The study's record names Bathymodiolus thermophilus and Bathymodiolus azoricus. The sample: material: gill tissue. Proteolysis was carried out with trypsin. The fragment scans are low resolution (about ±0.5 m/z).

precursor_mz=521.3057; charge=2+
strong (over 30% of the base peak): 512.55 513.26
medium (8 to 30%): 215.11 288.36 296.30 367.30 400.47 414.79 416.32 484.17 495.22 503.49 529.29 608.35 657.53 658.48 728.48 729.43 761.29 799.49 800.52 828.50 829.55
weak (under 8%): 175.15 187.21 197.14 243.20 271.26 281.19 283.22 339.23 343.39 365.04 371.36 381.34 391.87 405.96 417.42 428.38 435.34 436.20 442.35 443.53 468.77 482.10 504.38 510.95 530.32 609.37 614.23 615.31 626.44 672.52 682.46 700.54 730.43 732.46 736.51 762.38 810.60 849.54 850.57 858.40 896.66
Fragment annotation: 175.15 y1, 288.36 y2, 416.32 y3, 529.29 y4, 657.53 y5, 728.48 y6, 799.49 y7, 400.47 y7++, 243.20 b2, 513.26 b5, 626.44 b6, 271.26 y2-NH3, 296.30 b3-H2O, 367.30 b4-H2O, 495.22 b5-H2O, 608.35 b6-H2O, 736.51 b7-H2O, 849.54 b8-H2O, 215.11 a2, 512.55 precursor-H2O++, 417.42 y3 M+1, 530.32 y4 M+1, 658.48 y5 M+1, 800.52 y7 M+1
First choice: EIAAQLQLR
Match confidence: firm
Mods: none
Elemental formula: C45H80N14O14
Measured neutral mass: 1040.597 Da